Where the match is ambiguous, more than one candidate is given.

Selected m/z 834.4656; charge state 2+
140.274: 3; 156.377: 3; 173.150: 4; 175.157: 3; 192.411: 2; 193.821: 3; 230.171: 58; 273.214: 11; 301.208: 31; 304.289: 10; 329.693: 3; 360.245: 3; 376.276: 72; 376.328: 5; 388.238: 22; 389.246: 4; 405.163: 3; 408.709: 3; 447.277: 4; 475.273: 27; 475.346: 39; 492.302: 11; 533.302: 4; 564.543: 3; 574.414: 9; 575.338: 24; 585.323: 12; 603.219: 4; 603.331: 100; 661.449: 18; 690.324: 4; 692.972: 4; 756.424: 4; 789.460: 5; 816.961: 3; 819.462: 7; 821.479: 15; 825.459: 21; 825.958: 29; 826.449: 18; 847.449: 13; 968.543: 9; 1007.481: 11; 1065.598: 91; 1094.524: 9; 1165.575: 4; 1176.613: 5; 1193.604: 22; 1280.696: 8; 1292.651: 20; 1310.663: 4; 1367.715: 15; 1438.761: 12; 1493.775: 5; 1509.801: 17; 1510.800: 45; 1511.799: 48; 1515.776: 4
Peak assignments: 376.276 -> y1+ +K(tmt); 475.346 -> y2+ +V; 574.414 -> y3+ +V; 661.449 -> y4+ +S; 821.479 -> y5+ +C(cam); 968.543 -> y6+ +F; 1065.598 -> y7+ +P; 533.302 -> y7++; 1280.696 -> y9+ +SQ; 1367.715 -> y10+ +S; 301.208 -> b1+ +(tmt)-A; 388.238 -> b2+ +S; 475.273 -> b3+ +S; 603.331 -> b4+ +Q; 847.449 -> b6+ +PF; 1007.481 -> b7+ +C(cam); 1094.524 -> b8+ +S; 1292.651 -> b10+ +VV; 1176.613 -> y8-NH3+; 585.323 -> b4-H2O+; 273.214 -> a1+; 360.245 -> a2+; 447.277 -> a3+; 575.338 -> a4+; 819.462 -> a6+; 825.459 -> precursor-H2O++; 825.958 -> precursor-NH3++; 405.163 -> int PFC(cam); 690.324 -> int PFC(cam)SVV; 230.171 -> tag ion
Rank 1: (tmt)-ASSQPFC(cam)SVVK(tmt)
Reliability: 0.99
Other contenders: none close
Formula: C68[13C]8H124N16[15N]2O21S; Calculated mass: 1666.9118 Da; Intensity explained: 73%; Observed mass: 1666.917 Da

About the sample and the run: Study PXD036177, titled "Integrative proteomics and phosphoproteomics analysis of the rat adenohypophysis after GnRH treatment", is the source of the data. organism=Rattus norvegicus. Recorded for this sample: material: adenohypophysis; multiplexed conditions: negative control and GnRH (gonadorelin) treated. Enzyme: trypsin. Instrument: Q Exactive HF; fragmentation: HCD.